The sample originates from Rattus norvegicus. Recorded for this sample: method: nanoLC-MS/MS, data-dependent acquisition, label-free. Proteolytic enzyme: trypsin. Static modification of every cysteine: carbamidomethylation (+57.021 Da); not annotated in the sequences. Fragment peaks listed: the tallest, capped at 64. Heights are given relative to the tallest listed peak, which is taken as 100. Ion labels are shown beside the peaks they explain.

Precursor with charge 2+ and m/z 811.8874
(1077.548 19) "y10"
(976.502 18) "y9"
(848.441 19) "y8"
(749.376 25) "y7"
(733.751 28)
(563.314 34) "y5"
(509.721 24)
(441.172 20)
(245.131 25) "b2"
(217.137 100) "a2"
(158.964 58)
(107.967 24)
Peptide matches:
  MLEGDTQVADVTTSR (prob. 0.90)
Modifications: none
Precursor mass error: -0.9 ppm
Backbone bonds with an ion: 6 of 14
Source protein: Fatty acid synthase (Fasn, P12785)
Location: 1069-1083
Protein's organism: Rattus norvegicus
Measured neutral mass: 1621.760 Da
Peptide ends: one end was not made by the enzyme